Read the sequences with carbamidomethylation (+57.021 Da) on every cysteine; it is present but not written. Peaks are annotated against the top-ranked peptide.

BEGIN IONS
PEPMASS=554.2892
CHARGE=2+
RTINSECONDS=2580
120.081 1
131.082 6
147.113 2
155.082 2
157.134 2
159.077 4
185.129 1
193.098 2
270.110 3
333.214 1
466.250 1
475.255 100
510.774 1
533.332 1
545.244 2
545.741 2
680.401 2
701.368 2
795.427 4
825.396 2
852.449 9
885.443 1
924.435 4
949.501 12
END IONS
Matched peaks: 147.113 y1 | 333.214 y3 | 533.332 y5 | 680.401 y6 | 795.427 y7 | 852.449 y8 | 949.501 y9 | 475.255 y9++ | 510.774 y10++ | 159.077 b2 | 466.250 y9-H2O++ | 131.082 a2 | 155.082 internal-PG | 270.110 internal-PGD | 120.081 immonium F
Matches:
  SAPGDFSLSVK - almost certain
Theoretical neutral mass: 1106.5608 Da
Error: +2.8 ppm
Share of listed intensity explained: 89%
Bonds covered: 8 of 10
Source protein: Growth factor receptor-bound protein 2 (GRB2, P62993)
Order not fixed by the main ion series: S7-L8, S9-V10

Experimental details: The sample was sourced from Homo sapiens. Fragmentation | HCD.